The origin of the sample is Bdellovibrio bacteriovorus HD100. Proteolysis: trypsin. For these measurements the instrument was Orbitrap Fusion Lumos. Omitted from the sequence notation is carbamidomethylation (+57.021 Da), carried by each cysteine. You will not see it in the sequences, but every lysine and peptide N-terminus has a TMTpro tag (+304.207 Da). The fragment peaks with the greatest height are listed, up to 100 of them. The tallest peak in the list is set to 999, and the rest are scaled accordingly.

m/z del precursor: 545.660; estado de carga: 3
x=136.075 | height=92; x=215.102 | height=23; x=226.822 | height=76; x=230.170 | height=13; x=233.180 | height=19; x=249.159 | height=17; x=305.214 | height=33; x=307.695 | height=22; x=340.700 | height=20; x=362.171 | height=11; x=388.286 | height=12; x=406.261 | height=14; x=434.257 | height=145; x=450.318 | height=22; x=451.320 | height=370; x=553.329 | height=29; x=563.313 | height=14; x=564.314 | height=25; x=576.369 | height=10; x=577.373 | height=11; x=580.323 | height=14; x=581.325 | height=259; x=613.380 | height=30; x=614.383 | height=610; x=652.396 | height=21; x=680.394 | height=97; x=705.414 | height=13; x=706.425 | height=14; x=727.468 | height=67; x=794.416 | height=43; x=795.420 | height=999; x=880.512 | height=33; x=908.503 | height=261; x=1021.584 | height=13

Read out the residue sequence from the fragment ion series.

The precursor is at m/z 545.660, its charge is 3+, and its neutral mass is 1633.958 Da.

Stepping through the y ions from the C-terminus, beginning from water plus a proton (19.018):
y1 451.320: +432.302 = K(+304.21)
y2 614.383: +163.063 = Y
y3 727.468: +113.085 = L/I
Subtract the last y ion from the whole peptide (MH+): 907.50 = a gap that this step does not resolve

b ladder from the N-terminus, baseline proton = 1.007:
b1 434.257: +433.250 = E with the terminal +304.21
b2 581.325: +147.068 = F
b3 680.394: +99.069 = V
b4 795.420: +115.026 = D
b5 908.503: +113.083 = L/I
b6 1021.584: +113.081 = L/I
Last b ion to MH+ minus water: 595.37 = a mass that would fit K(+304.21) + Y

matched_peptide = EFVDLIYK; calculated_mass = 1633.958 Da. The steps do not tell L from I, so the letters chosen there are not shown by the ladders.

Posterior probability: 99%
Fragment assignments:
136.075  imm. Y
215.102  int(VD)
305.214  intact tag
307.695  y2++
362.171  int(FVD)
406.261  a1
434.257  b1
451.320  y1
553.329  a2
563.313  b2-H2O
581.325  b2
614.383  y2
652.396  a3
680.394  b3
727.468  y3
795.420  b4
880.512  a5
908.503  b5
1021.584  b6